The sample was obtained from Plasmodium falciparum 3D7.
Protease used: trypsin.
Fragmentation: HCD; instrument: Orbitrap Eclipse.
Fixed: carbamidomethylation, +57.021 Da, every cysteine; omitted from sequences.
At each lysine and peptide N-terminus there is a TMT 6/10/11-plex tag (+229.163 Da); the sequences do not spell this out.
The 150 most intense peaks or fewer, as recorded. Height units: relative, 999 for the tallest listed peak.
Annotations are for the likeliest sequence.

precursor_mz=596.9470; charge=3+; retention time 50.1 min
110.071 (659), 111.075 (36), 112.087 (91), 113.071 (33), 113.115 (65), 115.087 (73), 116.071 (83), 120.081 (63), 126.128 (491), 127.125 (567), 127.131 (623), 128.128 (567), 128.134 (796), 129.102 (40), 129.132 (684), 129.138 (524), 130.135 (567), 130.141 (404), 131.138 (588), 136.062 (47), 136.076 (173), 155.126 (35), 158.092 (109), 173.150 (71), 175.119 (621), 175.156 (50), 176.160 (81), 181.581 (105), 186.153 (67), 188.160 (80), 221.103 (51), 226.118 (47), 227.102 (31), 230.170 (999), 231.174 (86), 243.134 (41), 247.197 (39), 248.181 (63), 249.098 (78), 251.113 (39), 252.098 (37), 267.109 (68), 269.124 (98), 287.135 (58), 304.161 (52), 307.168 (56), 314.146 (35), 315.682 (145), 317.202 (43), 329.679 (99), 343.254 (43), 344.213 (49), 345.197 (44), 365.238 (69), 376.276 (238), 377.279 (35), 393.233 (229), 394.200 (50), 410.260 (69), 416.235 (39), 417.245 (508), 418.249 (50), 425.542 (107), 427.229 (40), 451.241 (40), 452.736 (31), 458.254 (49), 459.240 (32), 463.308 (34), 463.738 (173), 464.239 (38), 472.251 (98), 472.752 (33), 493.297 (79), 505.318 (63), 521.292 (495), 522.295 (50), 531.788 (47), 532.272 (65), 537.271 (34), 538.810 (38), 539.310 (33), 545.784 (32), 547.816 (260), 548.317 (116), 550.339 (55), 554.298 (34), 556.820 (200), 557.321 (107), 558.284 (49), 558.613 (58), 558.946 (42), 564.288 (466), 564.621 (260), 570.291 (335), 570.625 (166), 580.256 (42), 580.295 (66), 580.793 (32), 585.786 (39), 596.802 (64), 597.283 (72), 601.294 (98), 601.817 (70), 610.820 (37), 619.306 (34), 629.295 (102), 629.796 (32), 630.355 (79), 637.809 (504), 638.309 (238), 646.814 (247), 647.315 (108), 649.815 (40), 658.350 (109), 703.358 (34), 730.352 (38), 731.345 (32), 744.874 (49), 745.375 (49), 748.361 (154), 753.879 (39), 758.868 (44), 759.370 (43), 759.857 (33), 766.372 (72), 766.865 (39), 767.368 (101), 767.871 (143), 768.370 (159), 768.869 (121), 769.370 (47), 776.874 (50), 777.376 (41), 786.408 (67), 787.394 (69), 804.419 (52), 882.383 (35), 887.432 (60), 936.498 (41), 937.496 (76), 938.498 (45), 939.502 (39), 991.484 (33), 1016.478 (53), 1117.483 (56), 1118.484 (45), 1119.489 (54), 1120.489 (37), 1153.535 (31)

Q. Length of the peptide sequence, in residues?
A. Number of residues: 11.

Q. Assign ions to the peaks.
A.
y1 +R	175.119
y2 +E	304.161
y3 +I	417.245
y4 +D	532.272
b1 +Y	393.233
b2 +Q	521.292
b3 +H	658.350
b3++	329.679
b4 +E	787.394
b4++	394.200
b5++ +R	472.251
b6++ +F	545.784
y1-NH3	158.092
y2-NH3	287.135
y5-H3PO4	601.294
y6-H3PO4	748.361
y7-H3PO4++	452.736
y9-H3PO4++	585.786
y10-H3PO4++	649.815
b5-NH3++	463.738
b6-NH3++	537.271
b7-H3PO4++	580.295
b8-H3PO4++	637.809
b10-H3PO4++	758.868
a1	365.238
a2	493.297
a3	630.355
precursor-H3PO4+++	564.288
internal IE	243.134
internal HE-H2O	249.098
internal HE	267.109
imm. H	110.071
imm. R-NH3	112.087
imm. F	120.081
imm. Y	136.076
whole tag	230.170
reporter	126.128
reporter	127.125
reporter	127.131
reporter	128.128
reporter	128.134
reporter	129.132
reporter	129.138
reporter	130.135
reporter	130.141
reporter	131.138
imm. H iso1	111.075
whole tag iso1	231.174
y3 iso1	418.249
b5-NH3++ iso1	464.239
b5++ iso1	472.752
b2 iso1	522.295
precursor-H3PO4+++ iso1	564.621
b7-H3PO4++ iso1	580.793
b8-H3PO4++ iso1	638.309
b10-H3PO4++ iso1	759.370

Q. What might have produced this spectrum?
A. YQHERFS(+79.97)DIER, 0.99

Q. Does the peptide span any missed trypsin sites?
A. 1 found, after R5.

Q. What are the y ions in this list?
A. y1, y2, y3 and y4.